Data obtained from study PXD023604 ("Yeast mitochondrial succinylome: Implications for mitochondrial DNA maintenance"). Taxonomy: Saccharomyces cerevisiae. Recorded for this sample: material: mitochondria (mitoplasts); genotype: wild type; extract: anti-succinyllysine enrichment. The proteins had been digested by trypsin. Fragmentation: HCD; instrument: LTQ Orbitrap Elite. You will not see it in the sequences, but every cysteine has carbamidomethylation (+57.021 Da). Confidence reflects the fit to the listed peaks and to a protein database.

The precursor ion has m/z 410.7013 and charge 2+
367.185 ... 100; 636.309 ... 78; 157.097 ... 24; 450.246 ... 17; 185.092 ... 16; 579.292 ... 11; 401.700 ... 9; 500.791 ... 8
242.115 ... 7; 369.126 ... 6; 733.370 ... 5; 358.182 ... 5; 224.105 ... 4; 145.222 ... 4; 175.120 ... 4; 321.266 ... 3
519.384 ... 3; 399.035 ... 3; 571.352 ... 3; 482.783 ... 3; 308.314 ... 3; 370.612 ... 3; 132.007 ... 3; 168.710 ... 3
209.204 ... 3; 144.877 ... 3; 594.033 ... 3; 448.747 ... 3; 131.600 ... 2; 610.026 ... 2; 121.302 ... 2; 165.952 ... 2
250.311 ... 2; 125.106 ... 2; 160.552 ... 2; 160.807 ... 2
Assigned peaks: 157.097 [a2]; 175.120 [y1]; 185.092 [b2]; 224.105 [b3-H2O]; 242.115 [b3]; 358.182 [y6-H2O^2+]; 367.185 [y6^2+]; 401.700 [parent-H2O^2+]; 450.246 [y3]; 579.292 [y4]; 636.309 [y5]; 733.370 [y6]
Putative IDs: {"SPGEFQR": 0.99}
Formula: C35H53N11O12
Calculated monoisotopic mass: 819.3875 Da
Precursor mass error: +0.6 ppm
Intensity explained: 79%
Bonds covered: 5 of 6
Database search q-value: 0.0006
From protein: Prohibitin-2 (PHB2, P50085)
Residues: 4-10
Taxon: Saccharomyces cerevisiae
Observed mass: 819.388 Da
Order not shown by the fragments: F5-Q6